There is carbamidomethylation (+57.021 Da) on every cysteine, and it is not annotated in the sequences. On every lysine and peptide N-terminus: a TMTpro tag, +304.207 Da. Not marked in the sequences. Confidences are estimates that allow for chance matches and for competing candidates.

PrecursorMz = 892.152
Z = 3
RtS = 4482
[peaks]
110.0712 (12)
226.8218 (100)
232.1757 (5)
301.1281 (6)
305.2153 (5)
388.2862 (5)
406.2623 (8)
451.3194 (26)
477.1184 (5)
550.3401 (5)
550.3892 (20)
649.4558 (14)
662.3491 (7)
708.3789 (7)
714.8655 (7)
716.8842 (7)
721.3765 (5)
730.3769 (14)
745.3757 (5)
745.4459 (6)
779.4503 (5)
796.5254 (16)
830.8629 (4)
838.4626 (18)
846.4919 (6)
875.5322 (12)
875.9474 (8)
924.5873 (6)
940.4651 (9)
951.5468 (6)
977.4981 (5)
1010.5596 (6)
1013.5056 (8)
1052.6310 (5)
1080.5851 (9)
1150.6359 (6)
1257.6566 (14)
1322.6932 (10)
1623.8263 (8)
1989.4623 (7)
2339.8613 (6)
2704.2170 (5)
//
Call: TFGVEIENQHYQQFVVK
Confidence in the match: confident, 99%
Mods: only the fixed ones | Calculated mass: 2673.4412 Da | Intensity explained: 43% | Cleavages seen: 11 of 16 | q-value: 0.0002 | Precursor neutral mass: 2673.434 Da | Stretches of unproven order: F2-E5, N8-Q9, Y11-Q12
Marked peaks:
451.3194	y1
550.3892	y2
838.4626	b5
796.5254	y4
730.3769	b10++
649.4558	y3
110.0712	H immonium
1322.6932	b9
1080.5851	b7
1013.5056	b14++
875.9474	b12++
406.2623	b1
951.5468	b6
301.1281	int. HY
924.5873	y5
305.2153	intact tag
721.3765	b10-H2O++

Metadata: Protein cleavage by trypsin. Instrument of acquisition: Orbitrap Fusion Lumos.